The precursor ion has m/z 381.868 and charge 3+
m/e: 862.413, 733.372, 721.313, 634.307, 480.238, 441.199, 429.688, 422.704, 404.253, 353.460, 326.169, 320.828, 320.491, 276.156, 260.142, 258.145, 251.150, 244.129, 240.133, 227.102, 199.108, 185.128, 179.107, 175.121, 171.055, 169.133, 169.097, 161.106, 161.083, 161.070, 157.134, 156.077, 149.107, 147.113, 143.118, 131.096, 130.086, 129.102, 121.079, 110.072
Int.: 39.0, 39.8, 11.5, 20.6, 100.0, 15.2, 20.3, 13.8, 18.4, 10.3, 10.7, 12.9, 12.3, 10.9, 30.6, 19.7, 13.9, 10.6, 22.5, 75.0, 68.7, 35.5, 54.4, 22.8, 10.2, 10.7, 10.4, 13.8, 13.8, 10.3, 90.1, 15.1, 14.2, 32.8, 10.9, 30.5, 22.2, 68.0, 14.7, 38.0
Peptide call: IAPEVDDKEK (prob. 99%)
Molecular formula: C49H82N12O19; Theoretical neutral mass: 1142.5819 Da; Explained intensity: 67%; Source protein: TPX2 C-terminal domain-containing protein (PHYPA_027792, A0A2K1IIK0); Location: 102-111; Species: Physcomitrium patens; Stretches of unproven order: I1-A2
Assignments: 129.102 y(1)-H2O; 130.086 y(1)-NH3; 147.113 y(1); 157.134 a(2); 169.097 internal AP; 185.128 b(2); 199.108 internal PE-CO; 227.102 internal PE; 244.129 internal DK; 258.145 y(2)-H2O; 260.142 y(4)++; 276.156 y(2); 326.169 internal PEV; 404.253 y(3); 422.704 y(7)-H2O++; 441.199 internal PEVD; 480.238 y(8)++; 634.307 y(5); 733.372 y(6); 862.413 y(7)

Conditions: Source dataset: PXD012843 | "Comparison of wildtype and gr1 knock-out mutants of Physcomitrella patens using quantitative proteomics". The sample under study is from Physcomitrium patens. Sample conditions: material: protonema; treatment: low light; mixed genotypes: wild type background (plastid roGFP2 sensor line) and gr1 knockout. Digestion protease: trypsin. Run on Q Exactive, fragmented with HCD.